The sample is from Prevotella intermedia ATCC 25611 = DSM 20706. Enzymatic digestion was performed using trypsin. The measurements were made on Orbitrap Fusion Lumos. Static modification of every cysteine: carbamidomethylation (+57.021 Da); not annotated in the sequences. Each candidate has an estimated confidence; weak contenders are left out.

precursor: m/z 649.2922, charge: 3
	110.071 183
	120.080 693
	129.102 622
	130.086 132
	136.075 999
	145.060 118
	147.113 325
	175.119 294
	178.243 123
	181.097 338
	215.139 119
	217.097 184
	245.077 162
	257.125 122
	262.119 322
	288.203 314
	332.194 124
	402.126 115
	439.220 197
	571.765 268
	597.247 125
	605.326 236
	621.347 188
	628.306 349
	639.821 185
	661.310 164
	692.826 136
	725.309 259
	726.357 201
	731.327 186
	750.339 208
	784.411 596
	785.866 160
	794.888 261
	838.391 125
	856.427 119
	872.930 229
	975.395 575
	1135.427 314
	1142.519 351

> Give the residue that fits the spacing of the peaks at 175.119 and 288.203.
Here the gap is 113.084, a match for leucine or isoleucine (L/I) with its residue mass of 113.084.

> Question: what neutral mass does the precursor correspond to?
Subtract 1.00728 from the m/z and multiply the result by 3: 1944.855 Da.

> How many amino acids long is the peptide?
17 residues.

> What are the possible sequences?
FNNADELGNDNHSTEIR [0.99]

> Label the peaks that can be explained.
175.119 y1; 288.203 y2; 605.326 y5; 856.427 y7; 1142.519 y10; 571.765 y10++; 628.306 y11++; 692.826 y12++; 750.339 y13++; 785.866 y14++; 262.119 b2; 110.071 immonium H; 120.080 immonium F

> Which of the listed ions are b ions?
b2.

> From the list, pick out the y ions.
y1, y2, y5, y7, y10, y11, y12, y13 and y14.

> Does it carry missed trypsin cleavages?
No site was missed.